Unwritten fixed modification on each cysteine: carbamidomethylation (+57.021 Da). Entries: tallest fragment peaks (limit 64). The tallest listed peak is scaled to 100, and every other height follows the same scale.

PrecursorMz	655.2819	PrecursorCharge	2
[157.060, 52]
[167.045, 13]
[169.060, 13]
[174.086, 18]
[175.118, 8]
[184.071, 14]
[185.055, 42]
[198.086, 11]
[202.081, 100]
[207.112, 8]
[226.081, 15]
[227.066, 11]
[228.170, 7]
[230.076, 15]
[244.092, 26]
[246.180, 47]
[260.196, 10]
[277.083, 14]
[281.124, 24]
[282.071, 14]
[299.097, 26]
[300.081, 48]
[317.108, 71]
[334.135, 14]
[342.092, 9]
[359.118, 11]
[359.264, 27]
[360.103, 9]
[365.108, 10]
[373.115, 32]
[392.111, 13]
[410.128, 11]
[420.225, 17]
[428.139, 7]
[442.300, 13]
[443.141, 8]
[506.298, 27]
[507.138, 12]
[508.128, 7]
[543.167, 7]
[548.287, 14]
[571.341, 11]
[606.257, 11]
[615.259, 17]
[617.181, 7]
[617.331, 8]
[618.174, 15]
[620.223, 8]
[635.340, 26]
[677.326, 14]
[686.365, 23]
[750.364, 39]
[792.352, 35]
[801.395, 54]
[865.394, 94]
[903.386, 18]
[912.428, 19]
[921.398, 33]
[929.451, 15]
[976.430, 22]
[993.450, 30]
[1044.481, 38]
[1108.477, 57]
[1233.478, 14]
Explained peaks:
y2 +VK	246.180
y3 +L	359.264
y4 +M[Oxidation]	506.298
y5 +E	635.340
y6 +D	750.364
y8 +EN	993.450
y9 +D	1108.477
b2 +SN	202.081
b3 +D	317.108
y2-H2O	228.170
y4-CH4SO	442.300
y5-CH4SO	571.341
y5-H2O	617.331
y6-CH4SO	686.365
y8-CH4SO	929.451
y8-NH3	976.430
y9-CH4SO	1044.481
b2-H2O	184.071
b2-NH3	185.055
b3-H2O	299.097
b3-NH3	300.081
b4-H2O	428.139
b5-NH3	543.167
a2	174.086
int EN-H2O	226.081
int ND	230.076
int EN	244.092
int EM[Oxidation]	277.083
int NDE	359.118
int DEM[Oxidation]	392.111
Peptide matches:
* SNDENDEM[Oxidation]LVK | very high
Modified residues: oxidation on M8; Precursor error: -0.8 ppm; Cleavages seen: 7 of 10; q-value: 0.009; Precursor neutral mass: 1308.549 Da

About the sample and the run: Proteolysis was carried out with trypsin. Source instrument: Q Exactive.